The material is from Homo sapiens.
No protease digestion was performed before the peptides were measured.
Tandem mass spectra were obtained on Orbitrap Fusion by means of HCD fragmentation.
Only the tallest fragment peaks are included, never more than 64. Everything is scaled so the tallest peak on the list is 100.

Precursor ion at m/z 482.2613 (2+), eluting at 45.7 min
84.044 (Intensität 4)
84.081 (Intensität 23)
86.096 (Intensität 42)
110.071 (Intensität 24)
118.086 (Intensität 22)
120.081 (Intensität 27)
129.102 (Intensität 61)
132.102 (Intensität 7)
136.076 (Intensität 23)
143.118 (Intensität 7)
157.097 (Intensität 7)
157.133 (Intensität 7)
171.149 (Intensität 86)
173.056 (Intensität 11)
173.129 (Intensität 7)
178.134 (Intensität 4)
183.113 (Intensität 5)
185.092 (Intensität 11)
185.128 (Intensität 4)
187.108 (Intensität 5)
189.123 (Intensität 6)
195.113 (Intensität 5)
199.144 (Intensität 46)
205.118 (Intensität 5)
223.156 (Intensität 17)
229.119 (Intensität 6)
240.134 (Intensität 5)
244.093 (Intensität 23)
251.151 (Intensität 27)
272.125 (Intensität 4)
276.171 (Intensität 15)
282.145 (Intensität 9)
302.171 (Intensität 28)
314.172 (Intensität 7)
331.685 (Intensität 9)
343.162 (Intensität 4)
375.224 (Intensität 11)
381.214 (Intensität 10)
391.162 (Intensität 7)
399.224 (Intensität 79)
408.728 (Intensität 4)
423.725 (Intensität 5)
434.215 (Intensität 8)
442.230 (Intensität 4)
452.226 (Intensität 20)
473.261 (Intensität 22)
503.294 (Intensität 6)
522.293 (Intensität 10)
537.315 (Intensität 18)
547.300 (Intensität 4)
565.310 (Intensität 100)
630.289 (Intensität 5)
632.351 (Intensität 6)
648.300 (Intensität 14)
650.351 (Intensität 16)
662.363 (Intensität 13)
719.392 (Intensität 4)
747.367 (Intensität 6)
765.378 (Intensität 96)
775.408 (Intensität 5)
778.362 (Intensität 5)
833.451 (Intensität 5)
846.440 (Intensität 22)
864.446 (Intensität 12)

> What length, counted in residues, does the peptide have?
Peptide length = 9 residues.

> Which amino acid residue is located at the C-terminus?
V, valine.

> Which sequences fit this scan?
1) VVDGAFKEV - 99%

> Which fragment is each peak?
- y7, 765.378
- a2, 171.149
- b2, 199.144
- imm(F), 120.081
- int DGA, 244.093
- imm(K-NH3), 84.081
- b8, 846.440
- y1, 118.086
- p-H2O 2+, 473.261
- y6, 650.351
- y8, 864.446
- y3, 375.224
- y4, 522.293
- int DGAF, 391.162
- b3, 314.172
- y7-H2O, 747.367
- y2-H2O, 229.119
- b8 2+, 423.725
- b5, 442.230
- imm(E-H2O), 84.044
- int VDG, 272.125
- int VDGA, 343.162